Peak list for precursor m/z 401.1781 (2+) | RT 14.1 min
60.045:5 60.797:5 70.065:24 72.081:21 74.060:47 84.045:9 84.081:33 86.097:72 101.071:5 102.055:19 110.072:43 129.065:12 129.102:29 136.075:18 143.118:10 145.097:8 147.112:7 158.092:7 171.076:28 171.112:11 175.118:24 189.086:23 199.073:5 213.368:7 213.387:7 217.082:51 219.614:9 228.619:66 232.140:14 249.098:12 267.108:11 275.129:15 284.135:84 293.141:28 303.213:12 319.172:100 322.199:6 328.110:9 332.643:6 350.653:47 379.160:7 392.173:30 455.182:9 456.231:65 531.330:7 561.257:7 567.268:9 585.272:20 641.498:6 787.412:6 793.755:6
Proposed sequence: TDEHSGR
Estimated probability: 99%
Mods: none; Molecular formula: C30H48N12O14; Calculated mass: 800.3413 Da; Share of listed intensity explained: 65%; Bond coverage: 6 of 6; Termini: one end was not made by the enzyme
Fragment matches: 60.05 (imm S) | 74.06 (a1) | 84.05 (imm E-H2O) | 102.06 (imm E) | 110.07 (imm H) | 158.09 (y1-NH3) | 175.12 (y1) | 189.09 (a2) | 199.07 (b2-H2O) | 217.08 (b2) | 219.61 (y4-H2O 2+) | 228.62 (y4 2+) | 232.14 (y2) | 249.10 (int(EH-H2O)) | 267.11 (int(EH)) | 284.14 (y5-H2O 2+) | 293.14 (y5 2+) | 319.17 (y3) | 328.11 (b3-H2O) | 350.65 (y6 2+) | 392.17 (p-H2O 2+) | 456.23 (y4) | 585.27 (y5)

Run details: The sample was sourced from Maribacter sp. MAR_2009_72. The sample: strain: MAR_2009_72 (DSM 29384); material: cells; medium: HaHa_100V with 0.3 g/L casamino acids; treatment: galactose; dose: 2 g/L; time: harvest at OD600 0.25. The enzyme used for digestion was trypsin. Setup: Q Exactive HF, HCD.